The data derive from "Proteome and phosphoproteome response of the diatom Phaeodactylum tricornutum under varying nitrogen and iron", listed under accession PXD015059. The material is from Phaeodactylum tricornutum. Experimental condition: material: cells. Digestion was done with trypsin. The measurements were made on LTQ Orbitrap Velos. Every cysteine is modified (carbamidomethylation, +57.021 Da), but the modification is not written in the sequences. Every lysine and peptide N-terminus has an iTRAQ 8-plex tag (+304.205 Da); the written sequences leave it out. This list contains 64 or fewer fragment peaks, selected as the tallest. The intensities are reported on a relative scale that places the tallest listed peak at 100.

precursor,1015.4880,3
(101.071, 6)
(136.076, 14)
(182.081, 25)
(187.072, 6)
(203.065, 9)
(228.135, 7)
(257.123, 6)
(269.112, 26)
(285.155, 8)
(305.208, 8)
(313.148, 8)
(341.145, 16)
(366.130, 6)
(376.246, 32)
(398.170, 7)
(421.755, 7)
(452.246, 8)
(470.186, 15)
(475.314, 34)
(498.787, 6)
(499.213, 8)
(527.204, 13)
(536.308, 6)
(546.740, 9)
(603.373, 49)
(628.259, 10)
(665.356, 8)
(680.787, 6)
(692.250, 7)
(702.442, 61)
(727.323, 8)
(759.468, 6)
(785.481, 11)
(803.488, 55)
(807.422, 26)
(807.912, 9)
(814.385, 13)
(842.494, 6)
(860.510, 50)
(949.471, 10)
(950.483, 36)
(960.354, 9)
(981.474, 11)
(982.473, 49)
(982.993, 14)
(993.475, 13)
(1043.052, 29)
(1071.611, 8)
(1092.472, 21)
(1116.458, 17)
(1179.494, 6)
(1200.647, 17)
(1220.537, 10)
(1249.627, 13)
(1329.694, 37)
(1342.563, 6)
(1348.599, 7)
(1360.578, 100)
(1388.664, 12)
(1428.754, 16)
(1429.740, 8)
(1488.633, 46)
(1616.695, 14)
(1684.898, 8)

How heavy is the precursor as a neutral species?
With 1.00728 as the proton mass, (m/z − 1.00728) × 3 = 3043.442 Da.

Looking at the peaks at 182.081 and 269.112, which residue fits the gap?
The gap equals 87.031 and corresponds to serine (S), which has a residue mass of 87.032.

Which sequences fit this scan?
1) AVQVTGPGGEEVQGAPFRPSNDYDSY, probability 0.99

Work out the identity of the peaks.
1360.578 -> y11; 702.442 -> b4; 803.488 -> b5; 860.510 -> b6; 603.373 -> b3; 1488.633 -> y13; 1329.694 -> b11; 475.314 -> b2; 376.246 -> b1; 1043.052 -> b18^2; 269.112 -> y2; 182.081 -> y1; 1116.458 -> y9; 1200.647 -> b10; 1428.754 -> b12; 341.145 -> internal PGGE; 470.186 -> internal PGGEE; 1616.695 -> y14; 136.076 -> Y immonium; 1249.627 -> b22^2; 1388.664 -> b24^2; 785.481 -> b5-H2O; 960.354 -> y8; 203.065 -> internal DS; 285.155 -> internal VQG; 1071.611 -> b9; 1684.898 -> b15; 313.148 -> internal TGPG; 692.250 -> internal PSNDYD; 228.135 -> internal VQ; 257.123 -> internal QGA; 842.494 -> b6-H2O; 187.072 -> internal GE; 680.787 -> y11^2; 366.130 -> y3-H2O; 101.071 -> Q immonium; 1342.563 -> y11-H2O

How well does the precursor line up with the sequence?
m/z calculated: 1015.4895. Resulting error: -1.5 ppm.